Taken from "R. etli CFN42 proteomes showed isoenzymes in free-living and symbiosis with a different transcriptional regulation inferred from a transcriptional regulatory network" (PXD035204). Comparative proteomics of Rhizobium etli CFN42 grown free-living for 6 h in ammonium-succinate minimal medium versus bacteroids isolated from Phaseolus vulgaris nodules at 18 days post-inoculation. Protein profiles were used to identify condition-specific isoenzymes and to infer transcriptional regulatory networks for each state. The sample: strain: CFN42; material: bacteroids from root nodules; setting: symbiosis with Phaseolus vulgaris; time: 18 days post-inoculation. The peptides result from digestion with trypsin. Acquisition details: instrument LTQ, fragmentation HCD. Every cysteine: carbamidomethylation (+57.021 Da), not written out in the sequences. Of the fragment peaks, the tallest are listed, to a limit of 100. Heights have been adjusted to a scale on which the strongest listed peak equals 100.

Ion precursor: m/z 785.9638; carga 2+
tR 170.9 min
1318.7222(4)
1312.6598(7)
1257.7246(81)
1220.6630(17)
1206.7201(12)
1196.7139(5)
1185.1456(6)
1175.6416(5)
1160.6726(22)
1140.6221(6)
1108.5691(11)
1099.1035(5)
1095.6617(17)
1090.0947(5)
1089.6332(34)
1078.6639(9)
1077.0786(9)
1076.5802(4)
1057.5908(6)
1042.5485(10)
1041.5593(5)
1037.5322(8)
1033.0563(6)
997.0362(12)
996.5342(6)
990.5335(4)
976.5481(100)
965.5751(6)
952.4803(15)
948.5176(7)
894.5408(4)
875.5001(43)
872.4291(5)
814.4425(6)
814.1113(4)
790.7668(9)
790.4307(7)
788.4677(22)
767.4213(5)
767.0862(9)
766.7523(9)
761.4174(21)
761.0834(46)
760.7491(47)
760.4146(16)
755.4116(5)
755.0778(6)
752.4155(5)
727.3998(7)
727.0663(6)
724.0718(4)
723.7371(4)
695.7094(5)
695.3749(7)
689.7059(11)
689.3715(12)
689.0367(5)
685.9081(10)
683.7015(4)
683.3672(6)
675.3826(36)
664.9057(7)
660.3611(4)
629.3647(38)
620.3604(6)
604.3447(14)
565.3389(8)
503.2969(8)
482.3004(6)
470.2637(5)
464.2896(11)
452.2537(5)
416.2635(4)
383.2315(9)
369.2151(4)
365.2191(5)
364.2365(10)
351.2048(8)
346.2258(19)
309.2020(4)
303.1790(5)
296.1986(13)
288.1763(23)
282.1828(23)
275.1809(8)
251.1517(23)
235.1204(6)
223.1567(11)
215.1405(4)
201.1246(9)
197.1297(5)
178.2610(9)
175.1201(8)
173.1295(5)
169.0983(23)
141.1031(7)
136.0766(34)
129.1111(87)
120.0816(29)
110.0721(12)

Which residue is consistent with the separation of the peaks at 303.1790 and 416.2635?
A residue mass of 113.0841, that of leucine or isoleucine (L/I), matches the observed gap of 113.0845.

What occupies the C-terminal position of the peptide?
Arginine, R.

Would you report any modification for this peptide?
Nope.

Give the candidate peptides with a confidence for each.
ISLPAITSIATSLGAR
Posterior probability: 99%

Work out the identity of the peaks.
a2 at 173.1295, y1 at 175.1201, b2 at 201.1246, LPA internal at 282.1828, b3-H2O at 296.1986, y3 at 303.1790, SLPA internal at 369.2151, PAIT internal at 383.2315, y4 at 416.2635, b5-H2O at 464.2896, PAITS internal at 470.2637, b5 at 482.3004, y5 at 503.2969, y6 at 604.3447, y13-H2O++ at 620.3604, y13++ at 629.3647, y7 at 675.3826, y14++ at 685.9081, y8 at 788.4677, y9 at 875.5001, y10 at 976.5481, y11 at 1089.6332, y12 at 1160.6726, y13 at 1257.7246

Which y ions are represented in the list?
y1, y3, y4, y5, y6, y7, y8, y9, y10, y11, y12, y13 and y14.